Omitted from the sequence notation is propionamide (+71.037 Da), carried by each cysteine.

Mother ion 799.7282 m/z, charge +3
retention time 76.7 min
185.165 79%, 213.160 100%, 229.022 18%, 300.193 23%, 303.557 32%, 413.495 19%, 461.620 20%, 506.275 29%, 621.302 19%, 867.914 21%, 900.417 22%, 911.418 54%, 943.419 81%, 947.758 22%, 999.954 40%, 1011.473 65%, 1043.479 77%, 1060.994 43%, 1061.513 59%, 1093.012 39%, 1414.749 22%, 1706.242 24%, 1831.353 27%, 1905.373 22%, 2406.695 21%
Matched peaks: y4 = 506.275 | y5 +D = 621.302 | y17^2+ = 943.419 | y18^2+ +L = 999.954 | y19^2+ +S = 1043.479 | y20^2+ +V = 1093.012 | b2 +VL = 213.160 | y17-CH4SO^2+ = 911.418 | y19-CH4SO^2+ = 1011.473 | a2 = 185.165 | int. LVS = 300.193
Proposed sequence: VLVSLSAGGRDESNYLDDALM(ox)R
Confidence: 0.90
Modified residues: oxidation on M21; Elemental formula: C100H165N29O37S; Monoisotopic mass: 2396.1642 Da; Cleavages seen: 6 of 21; Protein match: Annexin A4 (ANXA4, P13214); Location: 151-172; Order not fixed by the main ion series: V1-L2, S6-D17, A19-R22

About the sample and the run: organism=Bos taurus. Proteolysis: trypsin. Acquisition instrument: Q Exactive HF.